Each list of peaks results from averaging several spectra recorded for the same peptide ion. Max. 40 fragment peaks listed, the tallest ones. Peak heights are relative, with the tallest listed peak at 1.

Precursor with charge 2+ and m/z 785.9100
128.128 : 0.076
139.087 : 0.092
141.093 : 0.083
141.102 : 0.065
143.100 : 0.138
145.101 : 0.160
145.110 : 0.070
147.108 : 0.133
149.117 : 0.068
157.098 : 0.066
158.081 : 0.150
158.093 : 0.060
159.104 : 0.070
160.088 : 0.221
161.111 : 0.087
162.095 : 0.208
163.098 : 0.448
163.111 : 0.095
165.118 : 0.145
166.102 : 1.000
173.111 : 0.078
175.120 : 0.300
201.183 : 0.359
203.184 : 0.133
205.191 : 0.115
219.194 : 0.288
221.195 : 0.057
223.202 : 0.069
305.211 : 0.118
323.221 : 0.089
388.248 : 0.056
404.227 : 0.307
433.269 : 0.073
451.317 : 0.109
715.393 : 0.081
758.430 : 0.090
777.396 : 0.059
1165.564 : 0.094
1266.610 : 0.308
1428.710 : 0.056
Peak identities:
* 175.120 = y1 +R
* 404.227 = y4 +SAA
* 1165.564 = y12
* 158.093 = y1-NH3
* 777.396 = prec-NH3 2+
* 305.211 = whole tag
Plausible peptides:
#1 (+304.21)-TGGGQSFIDSAAR (0.90)
Bonds covered: 3 of 12
Source protein: GTP cyclohydrolase 1 type 2 homolog (ybgI, P0AFP6)
Protein positions: 172-184
Species: Escherichia coli

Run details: Organism of origin: Escherichia coli. Precursors were fragmented using HCD.